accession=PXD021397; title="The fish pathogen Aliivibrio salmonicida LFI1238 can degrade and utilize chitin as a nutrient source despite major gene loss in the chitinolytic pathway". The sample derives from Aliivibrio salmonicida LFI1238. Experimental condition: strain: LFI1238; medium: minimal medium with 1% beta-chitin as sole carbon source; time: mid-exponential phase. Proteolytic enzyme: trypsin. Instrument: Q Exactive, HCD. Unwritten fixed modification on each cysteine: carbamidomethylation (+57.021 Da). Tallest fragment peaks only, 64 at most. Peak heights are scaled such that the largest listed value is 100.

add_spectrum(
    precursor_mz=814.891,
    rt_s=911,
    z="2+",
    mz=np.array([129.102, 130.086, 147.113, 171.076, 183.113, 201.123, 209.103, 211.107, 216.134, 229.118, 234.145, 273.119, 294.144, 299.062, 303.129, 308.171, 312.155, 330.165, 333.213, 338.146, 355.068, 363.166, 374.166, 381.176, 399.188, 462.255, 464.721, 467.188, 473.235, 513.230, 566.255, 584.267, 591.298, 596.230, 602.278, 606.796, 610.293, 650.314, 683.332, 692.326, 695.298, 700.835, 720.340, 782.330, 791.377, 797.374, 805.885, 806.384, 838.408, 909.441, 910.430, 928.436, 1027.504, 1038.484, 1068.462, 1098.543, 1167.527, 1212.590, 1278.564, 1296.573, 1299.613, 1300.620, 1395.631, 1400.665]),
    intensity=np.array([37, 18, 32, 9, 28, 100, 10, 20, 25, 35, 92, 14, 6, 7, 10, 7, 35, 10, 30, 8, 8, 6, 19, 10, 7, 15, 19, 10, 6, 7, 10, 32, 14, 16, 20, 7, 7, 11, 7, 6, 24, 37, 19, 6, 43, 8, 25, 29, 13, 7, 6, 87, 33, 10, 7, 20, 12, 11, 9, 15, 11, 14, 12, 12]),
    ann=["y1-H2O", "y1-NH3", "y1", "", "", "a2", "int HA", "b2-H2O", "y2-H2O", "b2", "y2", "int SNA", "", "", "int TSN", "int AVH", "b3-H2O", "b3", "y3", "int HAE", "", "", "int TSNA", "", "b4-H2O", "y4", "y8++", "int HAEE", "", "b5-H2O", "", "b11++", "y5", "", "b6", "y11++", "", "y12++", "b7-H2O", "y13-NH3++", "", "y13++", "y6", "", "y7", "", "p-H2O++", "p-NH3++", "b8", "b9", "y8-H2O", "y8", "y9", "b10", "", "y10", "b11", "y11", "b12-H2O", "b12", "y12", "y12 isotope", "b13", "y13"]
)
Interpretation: EVTSNAVHAEEEVSK (0.99)
Mods: none; Chemical formula: C67H109N19O28; Theoretical neutral mass: 1627.7689 Da; Matched intensity: 87%; Cleavages seen: 13 of 14; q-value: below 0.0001